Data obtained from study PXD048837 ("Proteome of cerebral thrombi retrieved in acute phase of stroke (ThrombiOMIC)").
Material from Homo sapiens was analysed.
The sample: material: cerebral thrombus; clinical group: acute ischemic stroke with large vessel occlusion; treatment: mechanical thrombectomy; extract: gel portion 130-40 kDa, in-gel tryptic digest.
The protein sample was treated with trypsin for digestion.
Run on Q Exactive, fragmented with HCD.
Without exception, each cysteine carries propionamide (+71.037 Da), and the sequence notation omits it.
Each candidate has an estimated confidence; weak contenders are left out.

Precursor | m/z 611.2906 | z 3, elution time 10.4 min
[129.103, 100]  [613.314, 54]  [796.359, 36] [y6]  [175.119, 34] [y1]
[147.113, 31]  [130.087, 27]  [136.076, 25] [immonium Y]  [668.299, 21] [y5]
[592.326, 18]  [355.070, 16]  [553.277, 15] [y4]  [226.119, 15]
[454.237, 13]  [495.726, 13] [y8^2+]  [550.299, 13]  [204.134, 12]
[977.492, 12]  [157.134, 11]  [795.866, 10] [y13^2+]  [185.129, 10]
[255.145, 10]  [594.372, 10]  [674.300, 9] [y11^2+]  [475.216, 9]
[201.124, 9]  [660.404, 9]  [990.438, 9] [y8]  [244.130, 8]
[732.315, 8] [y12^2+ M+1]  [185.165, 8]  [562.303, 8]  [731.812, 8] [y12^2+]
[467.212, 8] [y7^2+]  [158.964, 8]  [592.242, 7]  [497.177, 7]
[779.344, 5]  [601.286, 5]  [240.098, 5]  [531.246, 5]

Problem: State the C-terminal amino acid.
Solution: Arginine [R].

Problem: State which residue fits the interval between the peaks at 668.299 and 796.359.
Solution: gap=128.060; residue=glutamine (Q); residue mass=128.059

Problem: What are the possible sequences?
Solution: {"AGIKDEIDGHQDSYQR": 0.99}

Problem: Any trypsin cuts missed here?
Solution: The chain stayed uncut after K4, which makes 1.

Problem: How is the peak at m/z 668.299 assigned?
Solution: m/z 668.299 is due to y5, that is, the last 5 residues (DSYQR), charge 1+.